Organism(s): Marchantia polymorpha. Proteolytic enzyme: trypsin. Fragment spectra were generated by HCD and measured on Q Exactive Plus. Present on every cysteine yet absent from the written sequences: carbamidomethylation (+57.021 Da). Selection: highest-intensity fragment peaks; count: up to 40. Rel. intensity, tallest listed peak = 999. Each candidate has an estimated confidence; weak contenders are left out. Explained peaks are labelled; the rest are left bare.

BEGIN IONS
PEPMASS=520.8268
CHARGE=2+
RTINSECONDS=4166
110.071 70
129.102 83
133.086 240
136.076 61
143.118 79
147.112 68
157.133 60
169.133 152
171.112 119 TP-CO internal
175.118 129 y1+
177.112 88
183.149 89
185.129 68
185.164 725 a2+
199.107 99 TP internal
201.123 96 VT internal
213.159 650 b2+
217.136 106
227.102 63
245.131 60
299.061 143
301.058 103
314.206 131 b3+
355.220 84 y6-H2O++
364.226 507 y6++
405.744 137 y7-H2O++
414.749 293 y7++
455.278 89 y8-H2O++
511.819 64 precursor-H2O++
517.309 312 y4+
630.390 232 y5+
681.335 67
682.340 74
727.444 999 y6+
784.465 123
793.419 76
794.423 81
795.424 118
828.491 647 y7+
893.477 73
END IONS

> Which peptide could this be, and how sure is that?
* LVTPLTLQR: secure, 99%

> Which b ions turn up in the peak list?
b2 and b3.

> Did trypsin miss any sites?
No missed sites.

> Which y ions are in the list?
y1, y4, y5, y6 and y7.

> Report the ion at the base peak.
It is y6+ at m/z 727.444: the last 6 residues (PLTLQR), charge 1+.